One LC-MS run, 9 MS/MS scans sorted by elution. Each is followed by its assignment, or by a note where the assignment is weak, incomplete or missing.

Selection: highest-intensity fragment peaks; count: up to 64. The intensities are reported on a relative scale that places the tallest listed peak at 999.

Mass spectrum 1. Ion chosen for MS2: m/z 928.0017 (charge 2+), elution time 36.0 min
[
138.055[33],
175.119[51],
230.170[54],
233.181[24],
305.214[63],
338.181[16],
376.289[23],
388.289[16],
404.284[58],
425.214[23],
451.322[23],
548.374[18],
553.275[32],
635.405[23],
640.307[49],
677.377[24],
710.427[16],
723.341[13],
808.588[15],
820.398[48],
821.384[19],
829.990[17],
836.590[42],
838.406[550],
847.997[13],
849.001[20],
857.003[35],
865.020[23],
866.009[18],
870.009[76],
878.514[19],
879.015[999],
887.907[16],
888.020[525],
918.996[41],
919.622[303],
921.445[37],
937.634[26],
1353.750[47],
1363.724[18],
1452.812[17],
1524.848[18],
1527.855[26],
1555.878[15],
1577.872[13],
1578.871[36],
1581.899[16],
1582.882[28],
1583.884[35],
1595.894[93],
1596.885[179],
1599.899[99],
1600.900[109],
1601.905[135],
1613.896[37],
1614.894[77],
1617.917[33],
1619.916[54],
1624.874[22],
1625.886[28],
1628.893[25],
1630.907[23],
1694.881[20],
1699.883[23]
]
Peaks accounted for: 175.119 -> y1, 338.181 -> y2, 425.214 -> y3, 553.275 -> y4, 640.307 -> y5, 838.406 -> y7, 404.284 -> b1, 836.590 -> b2, 723.341 -> y6-H2O, 820.398 -> y7-H2O, 821.384 -> y7-NH3, 921.445 -> y8-H3PO4, 1353.750 -> y9-H3PO4, 677.377 -> y9-H3PO4^2+, 919.622 -> b3-H3PO4, 710.427 -> b8-H3PO4^2+, 376.289 -> a1, 808.588 -> a2, 879.015 -> precursor-H3PO4^2+, 918.996 -> precursor-H2O^2+, 305.214 -> intact tag
ID: (tmtpro)-VK(tmtpro)T(ph)PTSQSYR
Estimated probability: 0.75
Close rivals: (tmtpro)-VK(tmtpro)TPT(ph)SQSYR (0.20)

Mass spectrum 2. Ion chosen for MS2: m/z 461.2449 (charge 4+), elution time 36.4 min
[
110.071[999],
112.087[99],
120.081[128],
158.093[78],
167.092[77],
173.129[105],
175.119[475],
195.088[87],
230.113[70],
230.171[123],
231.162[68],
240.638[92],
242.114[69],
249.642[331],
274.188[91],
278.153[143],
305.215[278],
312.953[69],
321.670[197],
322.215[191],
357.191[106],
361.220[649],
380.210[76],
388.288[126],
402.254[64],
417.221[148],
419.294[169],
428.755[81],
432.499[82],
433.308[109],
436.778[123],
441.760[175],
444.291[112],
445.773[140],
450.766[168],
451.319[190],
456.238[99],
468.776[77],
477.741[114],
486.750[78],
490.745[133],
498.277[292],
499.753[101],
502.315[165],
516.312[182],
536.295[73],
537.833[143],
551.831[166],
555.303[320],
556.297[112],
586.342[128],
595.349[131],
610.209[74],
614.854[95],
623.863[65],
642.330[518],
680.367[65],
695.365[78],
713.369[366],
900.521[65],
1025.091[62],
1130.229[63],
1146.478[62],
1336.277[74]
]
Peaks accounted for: 175.119 -> y1, 274.188 -> y2, 361.220 -> y3, 498.277 -> y4, 249.642 -> y4^2+, 555.303 -> y5, 278.153 -> y5^2+, 642.330 -> y6, 321.670 -> y6^2+, 713.369 -> y7, 357.191 -> y7^2+, 231.162 -> b1^2+, 158.093 -> y1-NH3, 240.638 -> y4-H2O^2+, 695.365 -> y7-H2O, 322.215 -> b3-H3PO4^2+, 456.238 -> b5-H2O^2+, 499.753 -> b6-H2O^2+, 516.312 -> b7-H3PO4^2+, 556.297 -> b7-H2O^2+, 551.831 -> b8-H3PO4^2+, 595.349 -> b9-H3PO4^2+, 623.863 -> b10-H3PO4^2+, 167.092 -> GH-CO internal, 195.088 -> GH internal, 110.071 -> imm H, 112.087 -> imm R-NH3, 305.215 -> intact tag
ID: (tmtpro)-RLS(ph)STSLASGHSVR
Estimated probability: 0.85
Calculated mass: 1840.9481 Da
Explained intensity: 63%

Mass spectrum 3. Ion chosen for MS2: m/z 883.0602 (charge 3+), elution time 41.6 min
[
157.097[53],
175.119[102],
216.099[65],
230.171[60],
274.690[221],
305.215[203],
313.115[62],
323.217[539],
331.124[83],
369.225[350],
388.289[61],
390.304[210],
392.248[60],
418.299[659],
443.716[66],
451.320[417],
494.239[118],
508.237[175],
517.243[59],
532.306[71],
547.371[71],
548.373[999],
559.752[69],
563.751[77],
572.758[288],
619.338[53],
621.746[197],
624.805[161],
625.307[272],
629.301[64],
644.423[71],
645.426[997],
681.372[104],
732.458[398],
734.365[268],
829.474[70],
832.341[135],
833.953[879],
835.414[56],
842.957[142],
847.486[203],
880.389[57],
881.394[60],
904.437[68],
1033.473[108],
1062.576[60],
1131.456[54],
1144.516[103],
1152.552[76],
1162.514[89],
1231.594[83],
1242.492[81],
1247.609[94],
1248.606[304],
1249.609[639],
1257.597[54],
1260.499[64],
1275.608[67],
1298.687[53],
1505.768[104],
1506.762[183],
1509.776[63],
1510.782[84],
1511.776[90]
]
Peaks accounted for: 451.320 -> y1, 548.373 -> y2, 274.690 -> y2^2+, 645.426 -> y3, 323.217 -> y3^2+, 732.458 -> y4, 847.486 -> y5, 1062.576 -> y7, 392.248 -> b1, 832.341 -> b5, 829.474 -> y5-H2O, 532.306 -> b3-H3PO4, 619.338 -> b4-H3PO4, 734.365 -> b5-H3PO4, 835.414 -> b6-H3PO4, 1131.456 -> b8-H3PO4, 1260.499 -> b9-H3PO4, 313.115 -> SQD-H2O internal, 331.124 -> SQD internal, 305.215 -> intact tag
ID: (tmtpro)-SAS(ph)SDTS(ph)EELNSQDSPPK(tmtpro)
Estimated probability: 0.70
Close rivals: (tmtpro)-SASS(ph)DTS(ph)EELNSQDSPPK(tmtpro) (0.25)

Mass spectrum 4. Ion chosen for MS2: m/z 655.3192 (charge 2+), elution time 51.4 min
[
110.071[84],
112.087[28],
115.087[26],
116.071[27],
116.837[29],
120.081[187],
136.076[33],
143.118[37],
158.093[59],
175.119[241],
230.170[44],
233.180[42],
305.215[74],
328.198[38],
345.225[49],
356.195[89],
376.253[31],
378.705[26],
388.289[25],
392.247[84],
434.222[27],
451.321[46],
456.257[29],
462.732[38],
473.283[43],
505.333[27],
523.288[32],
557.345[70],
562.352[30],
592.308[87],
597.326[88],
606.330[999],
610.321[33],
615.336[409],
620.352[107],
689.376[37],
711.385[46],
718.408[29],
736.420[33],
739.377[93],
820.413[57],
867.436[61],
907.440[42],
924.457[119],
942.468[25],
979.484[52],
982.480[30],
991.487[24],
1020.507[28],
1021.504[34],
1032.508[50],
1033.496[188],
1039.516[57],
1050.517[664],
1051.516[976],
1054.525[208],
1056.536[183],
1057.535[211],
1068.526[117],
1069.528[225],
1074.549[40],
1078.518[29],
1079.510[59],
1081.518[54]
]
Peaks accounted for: 175.119 -> y1, 345.225 -> y3, 473.283 -> y4, 620.352 -> y5, 392.247 -> b1, 523.288 -> b2, 158.093 -> y1-NH3, 328.198 -> y3-NH3, 456.257 -> y4-NH3, 689.376 -> y6-H3PO4, 820.413 -> y7-H3PO4, 592.308 -> b3-H3PO4, 739.377 -> b4-H3PO4, 867.436 -> b5-H3PO4, 924.457 -> b6-H3PO4, 606.330 -> precursor-H3PO4^2+, 112.087 -> imm R-NH3, 120.081 -> imm F, 305.215 -> intact tag
ID: (tmtpro)-SMS(ph)FQGIR
Estimated probability: 0.99
Calculated mass: 1308.6222 Da
Explained intensity: 34%

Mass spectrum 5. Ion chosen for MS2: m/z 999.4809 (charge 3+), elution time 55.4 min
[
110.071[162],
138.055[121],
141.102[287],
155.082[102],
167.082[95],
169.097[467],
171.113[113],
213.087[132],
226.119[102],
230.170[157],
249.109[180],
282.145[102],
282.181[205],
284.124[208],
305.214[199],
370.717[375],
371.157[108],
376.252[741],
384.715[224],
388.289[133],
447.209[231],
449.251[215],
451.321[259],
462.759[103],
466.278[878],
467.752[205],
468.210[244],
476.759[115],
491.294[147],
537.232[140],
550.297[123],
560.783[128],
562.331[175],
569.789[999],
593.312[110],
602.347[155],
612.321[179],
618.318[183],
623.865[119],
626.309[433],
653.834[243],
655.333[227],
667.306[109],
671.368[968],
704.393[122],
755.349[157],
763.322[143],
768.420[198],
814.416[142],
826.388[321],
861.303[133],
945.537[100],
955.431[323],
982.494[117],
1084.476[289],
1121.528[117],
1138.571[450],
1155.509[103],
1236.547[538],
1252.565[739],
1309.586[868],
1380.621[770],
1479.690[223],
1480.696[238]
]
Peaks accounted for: 466.278 -> y4, 626.309 -> y5, 755.349 -> y6, 826.388 -> y7, 955.431 -> y8, 1084.476 -> y9, 1155.509 -> y10, 1252.565 -> y11, 1309.586 -> y12, 1380.621 -> y13, 1479.690 -> y14, 376.252 -> b1, 602.347 -> b3, 1121.528 -> b8, 1236.547 -> b9, 449.251 -> y4-NH3, 671.368 -> b4-H3PO4, 768.420 -> b5-H3PO4, 1138.571 -> b9-H3PO4, 141.102 -> PA-CO internal, 155.082 -> GP internal, 169.097 -> PA internal, 171.113 -> VA internal, 213.087 -> DP internal, 226.119 -> AGP internal, 282.145 -> PPS internal, 282.181 -> PAL internal, 284.124 -> ADP internal, 371.157 -> PSAD internal, 468.210 -> PPSAD internal, 305.214 -> intact tag, 1480.696 -> y14 iso1
ID: (tmtpro)-APES(ph)PPSADPALVAGPAEEAEC(cam)PPPR
Estimated probability: 0.90
Calculated mass: 2995.3959 Da
Explained intensity: 65%

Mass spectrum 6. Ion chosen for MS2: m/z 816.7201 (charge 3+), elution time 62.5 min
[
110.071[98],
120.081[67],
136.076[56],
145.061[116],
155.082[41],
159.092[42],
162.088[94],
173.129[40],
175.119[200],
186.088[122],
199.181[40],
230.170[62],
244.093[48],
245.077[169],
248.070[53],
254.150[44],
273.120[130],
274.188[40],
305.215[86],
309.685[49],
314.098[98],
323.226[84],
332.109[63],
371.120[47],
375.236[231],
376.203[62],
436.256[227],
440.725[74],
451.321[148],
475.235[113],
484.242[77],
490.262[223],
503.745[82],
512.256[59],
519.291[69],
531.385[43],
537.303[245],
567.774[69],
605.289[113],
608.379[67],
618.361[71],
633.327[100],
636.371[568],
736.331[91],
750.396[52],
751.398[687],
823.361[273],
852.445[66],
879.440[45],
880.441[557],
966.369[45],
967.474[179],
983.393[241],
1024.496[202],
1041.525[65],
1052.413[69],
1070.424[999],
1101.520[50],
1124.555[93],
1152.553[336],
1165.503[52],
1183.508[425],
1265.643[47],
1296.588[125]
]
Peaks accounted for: 175.119 -> y1, 274.188 -> y2, 375.236 -> y3, 490.262 -> y4, 605.289 -> y5, 736.331 -> y6, 823.361 -> y7, 983.393 -> y8, 1070.424 -> y9, 1183.508 -> y10, 1296.588 -> y11, 436.256 -> b1, 537.303 -> b2, 636.371 -> b3, 751.398 -> b4, 880.441 -> b5, 967.474 -> b6, 1024.496 -> b7, 1152.553 -> b8, 1265.643 -> b9, 966.369 -> y8-NH3, 1052.413 -> y9-H2O, 1165.503 -> y10-H2O, 519.291 -> b2-H2O, 618.361 -> b3-H2O, 608.379 -> a3, 852.445 -> a5, 1124.555 -> a8, 145.061 -> SG internal, 186.088 -> GQ internal, 245.077 -> DE internal, 248.070 -> SC(cam) internal, 273.120 -> SGQ internal, 314.098 -> DES-H2O internal, 332.109 -> DES internal, 305.215 -> intact tag
ID: (tmtpro)-MTVDESGQLISC(cam)SMDDTVR
Estimated probability: 0.99
Calculated mass: 2447.1303 Da
Explained intensity: 80%

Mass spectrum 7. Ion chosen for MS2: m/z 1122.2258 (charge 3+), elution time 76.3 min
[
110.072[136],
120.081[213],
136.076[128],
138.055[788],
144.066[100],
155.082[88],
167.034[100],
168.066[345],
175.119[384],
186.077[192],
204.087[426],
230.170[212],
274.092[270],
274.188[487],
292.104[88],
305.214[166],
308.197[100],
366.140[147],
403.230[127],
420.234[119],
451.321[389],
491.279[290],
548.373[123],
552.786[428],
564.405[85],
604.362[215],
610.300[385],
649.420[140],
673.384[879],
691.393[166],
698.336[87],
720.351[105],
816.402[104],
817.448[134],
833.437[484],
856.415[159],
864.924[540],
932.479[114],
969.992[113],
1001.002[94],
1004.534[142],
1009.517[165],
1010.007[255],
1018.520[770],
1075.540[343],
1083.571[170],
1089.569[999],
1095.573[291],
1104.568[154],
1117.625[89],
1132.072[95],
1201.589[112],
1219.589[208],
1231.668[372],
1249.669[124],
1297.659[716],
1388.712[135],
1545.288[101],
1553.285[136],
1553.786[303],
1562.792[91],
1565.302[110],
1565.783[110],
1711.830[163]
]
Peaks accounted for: 175.119 -> y1, 274.188 -> y2, 403.230 -> y3, 720.351 -> y6, 833.437 -> y7, 1104.568 -> y9, 552.786 -> y9^2+, 1219.589 -> y10, 610.300 -> y10^2+, 816.402 -> y14^2+, 864.924 -> y15^2+, 969.992 -> y17^2+, 1018.520 -> y18^2+, 1075.540 -> y19^2+, 1297.659 -> y23^2+, 491.279 -> b2, 604.362 -> b3, 1201.589 -> y10-H2O, 856.415 -> y15-NH3^2+, 1009.517 -> y18-H2O^2+, 1010.007 -> y18-NH3^2+, 1388.712 -> y25-H3PO4^2+, 673.384 -> b4-H3PO4, 1004.534 -> b7-H3PO4, 1117.625 -> b8-H3PO4, 1231.668 -> b9-H3PO4, 1089.569 -> precursor-H3PO4^3+, 308.197 -> PPL internal, 120.081 -> imm F, 305.214 -> intact tag
ID: (tmtpro)-GELS(ph)PSFLNPPLPPSIDDRDLSTEEVR
Estimated probability: 0.80
Close rivals: (tmtpro)-GELSPS(ph)FLNPPLPPSIDDRDLSTEEVR (0.15)

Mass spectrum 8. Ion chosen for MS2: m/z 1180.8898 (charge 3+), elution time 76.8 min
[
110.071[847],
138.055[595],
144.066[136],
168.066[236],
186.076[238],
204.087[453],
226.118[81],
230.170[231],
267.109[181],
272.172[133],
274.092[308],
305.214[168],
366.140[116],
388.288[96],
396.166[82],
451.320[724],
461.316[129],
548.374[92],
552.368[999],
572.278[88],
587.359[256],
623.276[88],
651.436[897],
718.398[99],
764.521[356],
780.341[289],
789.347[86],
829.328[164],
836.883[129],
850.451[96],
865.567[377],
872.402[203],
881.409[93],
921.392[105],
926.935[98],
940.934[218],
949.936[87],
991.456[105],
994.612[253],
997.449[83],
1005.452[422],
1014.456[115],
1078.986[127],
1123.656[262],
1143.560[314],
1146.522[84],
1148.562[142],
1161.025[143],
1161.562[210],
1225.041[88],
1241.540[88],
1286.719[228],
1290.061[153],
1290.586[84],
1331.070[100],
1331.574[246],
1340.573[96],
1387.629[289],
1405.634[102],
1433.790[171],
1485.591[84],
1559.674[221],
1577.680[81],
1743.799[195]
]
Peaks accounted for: 451.320 -> y1, 552.368 -> y2, 651.436 -> y3, 764.521 -> y4, 865.567 -> y5, 994.612 -> y6, 1123.656 -> y7, 1286.719 -> y8, 1433.790 -> y9, 850.451 -> y11^2+, 461.316 -> b1, 1241.540 -> b7, 829.328 -> b11^2+, 921.392 -> b13^2+, 587.359 -> b3-H3PO4, 718.398 -> b4-H3PO4, 1143.560 -> b7-H3PO4, 572.278 -> b7-H3PO4^2+, 1387.629 -> b9-H3PO4, 1559.674 -> b11-H3PO4, 780.341 -> b11-H3PO4^2+, 836.883 -> b12-H3PO4^2+, 1743.799 -> b13-H3PO4, 872.402 -> b13-H3PO4^2+, 940.934 -> b14-H3PO4^2+, 1005.452 -> b15-H3PO4^2+, 1078.986 -> b16-H3PO4^2+, 1225.041 -> b18-H3PO4^2+, 267.109 -> HE internal, 110.071 -> imm H, 305.214 -> intact tag
ID: (tmtpro)-RGS(ph)MFYDEDGDLAHEFYEETIVTK(tmtpro)
Estimated probability: 0.99
Calculated mass: 3539.6453 Da
Explained intensity: 64%

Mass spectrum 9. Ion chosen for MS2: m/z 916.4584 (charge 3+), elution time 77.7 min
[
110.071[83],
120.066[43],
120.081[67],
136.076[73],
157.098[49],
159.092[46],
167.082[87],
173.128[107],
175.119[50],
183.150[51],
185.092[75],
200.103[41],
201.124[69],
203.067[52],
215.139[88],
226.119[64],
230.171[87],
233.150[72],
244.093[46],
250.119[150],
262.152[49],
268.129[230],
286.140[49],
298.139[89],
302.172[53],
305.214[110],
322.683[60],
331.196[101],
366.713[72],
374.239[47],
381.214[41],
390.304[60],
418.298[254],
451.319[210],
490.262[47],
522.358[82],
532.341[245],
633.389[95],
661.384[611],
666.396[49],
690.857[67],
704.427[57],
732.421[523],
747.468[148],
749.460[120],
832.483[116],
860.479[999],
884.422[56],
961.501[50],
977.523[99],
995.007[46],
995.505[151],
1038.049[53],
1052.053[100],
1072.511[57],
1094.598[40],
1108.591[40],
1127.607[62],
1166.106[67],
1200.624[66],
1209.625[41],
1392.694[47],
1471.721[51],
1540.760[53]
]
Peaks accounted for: 120.066 -> y1, 233.150 -> y2, 418.298 -> b1, 532.341 -> b2, 661.384 -> b3, 732.421 -> b4, 860.479 -> b5, 215.139 -> y2-H2O, 302.172 -> y3-H3PO4, 1127.607 -> b8-H2O, 995.007 -> b16-H2O^2+, 995.505 -> b16-NH3^2+, 1108.591 -> b18-NH3^2+, 390.304 -> a1, 633.389 -> a3, 704.427 -> a4, 832.483 -> a5, 157.098 -> PS-CO internal, 167.082 -> PS-H2O internal, 173.128 -> SL-CO internal, 185.092 -> PS internal, 200.103 -> AQ internal, 201.124 -> SL internal, 203.067 -> DS internal, 226.119 -> QP internal, 244.093 -> NE internal, 268.129 -> PST-H2O internal, 286.140 -> PST internal, 305.214 -> intact tag
ID: (tmtpro)-LNEAQPSTIATSMRDSLIDS(ph)LT
Estimated probability: 0.90
Calculated mass: 2746.3421 Da
Explained intensity: 64%

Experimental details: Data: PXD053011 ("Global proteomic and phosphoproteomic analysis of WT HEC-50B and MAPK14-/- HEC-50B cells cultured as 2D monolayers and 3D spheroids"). Taxon: Homo sapiens. Digestion protease: trypsin. The instrument was Orbitrap Exploris 480, and the fragmentation method was HCD.